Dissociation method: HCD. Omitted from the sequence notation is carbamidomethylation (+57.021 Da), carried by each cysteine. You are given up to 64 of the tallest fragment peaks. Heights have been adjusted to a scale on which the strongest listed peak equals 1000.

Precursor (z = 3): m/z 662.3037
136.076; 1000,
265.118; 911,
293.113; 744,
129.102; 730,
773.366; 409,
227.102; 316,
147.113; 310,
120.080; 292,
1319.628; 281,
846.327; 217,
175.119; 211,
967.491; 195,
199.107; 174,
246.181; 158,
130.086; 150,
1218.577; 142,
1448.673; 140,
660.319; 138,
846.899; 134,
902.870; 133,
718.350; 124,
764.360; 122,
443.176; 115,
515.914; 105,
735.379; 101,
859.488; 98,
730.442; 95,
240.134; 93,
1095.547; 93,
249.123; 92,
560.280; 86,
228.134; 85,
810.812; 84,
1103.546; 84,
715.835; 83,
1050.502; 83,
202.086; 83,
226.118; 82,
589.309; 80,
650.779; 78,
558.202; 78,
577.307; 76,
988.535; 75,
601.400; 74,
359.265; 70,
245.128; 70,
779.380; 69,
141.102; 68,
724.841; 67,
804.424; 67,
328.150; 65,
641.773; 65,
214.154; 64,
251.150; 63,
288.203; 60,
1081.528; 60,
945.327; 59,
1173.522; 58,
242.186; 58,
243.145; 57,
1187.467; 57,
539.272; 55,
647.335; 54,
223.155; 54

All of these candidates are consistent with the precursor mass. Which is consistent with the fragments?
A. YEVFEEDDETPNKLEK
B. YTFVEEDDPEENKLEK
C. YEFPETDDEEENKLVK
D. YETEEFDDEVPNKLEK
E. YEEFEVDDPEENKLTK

C
Matched b and y ions: 3 for A, 2 for B, 16 for C, 3 for D and 3 for E.

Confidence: near certain
Identified fragments: 120.080 imm. F | 129.102 y1-H2O | 130.086 y1-NH3 | 136.076 imm. Y | 147.113 y1 | 199.107 internal PE-CO | 227.102 internal PE | 242.186 internal KL | 243.145 internal NK | 245.128 internal FP | 246.181 y2 | 265.118 a2 | 293.113 b2 | 328.150 internal PET | 359.265 y3 | 443.176 internal PETD | 515.914 y13 3+ | 558.202 internal PETDD | 601.400 y5 | 660.319 y11 2+ | 715.835 y12-H2O 2+ | 724.841 y12 2+ | 730.442 y6 | 764.360 y13-H2O 2+ | 773.366 y13 2+ | 846.899 y14 2+ | 859.488 y7 | 988.535 y8 | 1103.546 y9 | 1218.577 y10 | 1319.628 y11 | 1448.673 y12